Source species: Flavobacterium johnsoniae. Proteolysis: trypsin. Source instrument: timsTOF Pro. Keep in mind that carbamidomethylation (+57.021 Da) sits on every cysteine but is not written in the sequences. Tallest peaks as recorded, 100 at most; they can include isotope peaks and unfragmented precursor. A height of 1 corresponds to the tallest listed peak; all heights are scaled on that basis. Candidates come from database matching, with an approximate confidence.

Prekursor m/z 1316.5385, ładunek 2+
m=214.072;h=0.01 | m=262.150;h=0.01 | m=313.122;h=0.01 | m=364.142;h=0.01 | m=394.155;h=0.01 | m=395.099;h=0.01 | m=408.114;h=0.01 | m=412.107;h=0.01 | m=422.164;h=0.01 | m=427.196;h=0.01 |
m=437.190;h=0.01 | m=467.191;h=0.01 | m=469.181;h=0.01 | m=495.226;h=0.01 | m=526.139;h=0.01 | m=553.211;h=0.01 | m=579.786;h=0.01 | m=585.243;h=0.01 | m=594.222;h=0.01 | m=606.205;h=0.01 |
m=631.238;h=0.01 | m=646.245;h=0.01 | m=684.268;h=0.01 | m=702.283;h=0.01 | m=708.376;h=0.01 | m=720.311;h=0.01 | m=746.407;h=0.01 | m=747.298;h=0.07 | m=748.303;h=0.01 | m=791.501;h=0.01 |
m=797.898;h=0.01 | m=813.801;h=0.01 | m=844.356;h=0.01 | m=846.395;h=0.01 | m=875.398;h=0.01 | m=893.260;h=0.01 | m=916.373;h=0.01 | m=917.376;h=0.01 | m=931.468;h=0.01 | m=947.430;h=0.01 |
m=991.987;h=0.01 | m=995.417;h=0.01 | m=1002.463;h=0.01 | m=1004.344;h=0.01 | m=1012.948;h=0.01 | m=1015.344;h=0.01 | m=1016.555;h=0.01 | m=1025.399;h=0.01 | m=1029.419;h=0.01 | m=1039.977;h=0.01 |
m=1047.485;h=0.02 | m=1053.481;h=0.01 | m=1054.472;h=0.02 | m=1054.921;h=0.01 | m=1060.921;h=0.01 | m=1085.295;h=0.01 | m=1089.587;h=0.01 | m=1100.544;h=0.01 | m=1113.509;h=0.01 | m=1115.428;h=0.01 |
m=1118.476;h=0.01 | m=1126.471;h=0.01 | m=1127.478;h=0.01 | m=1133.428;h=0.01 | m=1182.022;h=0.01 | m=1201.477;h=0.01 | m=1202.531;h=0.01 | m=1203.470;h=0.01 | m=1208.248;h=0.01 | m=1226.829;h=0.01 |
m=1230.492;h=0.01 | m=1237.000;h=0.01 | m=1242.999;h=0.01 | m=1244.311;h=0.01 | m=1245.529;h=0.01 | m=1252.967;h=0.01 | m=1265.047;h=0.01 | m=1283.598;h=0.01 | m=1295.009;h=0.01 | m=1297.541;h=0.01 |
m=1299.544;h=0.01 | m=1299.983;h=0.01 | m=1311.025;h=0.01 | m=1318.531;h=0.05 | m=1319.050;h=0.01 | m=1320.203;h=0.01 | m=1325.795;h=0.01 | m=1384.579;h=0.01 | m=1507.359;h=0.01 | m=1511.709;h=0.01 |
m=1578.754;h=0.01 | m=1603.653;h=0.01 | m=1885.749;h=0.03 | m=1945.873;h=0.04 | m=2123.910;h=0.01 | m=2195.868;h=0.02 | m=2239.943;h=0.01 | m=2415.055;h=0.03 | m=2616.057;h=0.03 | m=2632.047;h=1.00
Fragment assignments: 422.16 y3 +CDK, 553.21 y4 +M, 1133.43 y9, 1885.75 y17, 747.30 b6, 844.36 b7 +P, 1029.42 b9 +AN, 1126.47 b10 +P, 1297.54 b12 +NG, 1384.58 b13 +S, 1115.43 y9-H2O, 2632.05 precursor, 748.30 b6 iso1
Sequences that fit: {"YAYEGYPANPNGSDYNTAMMCDK": 0.60}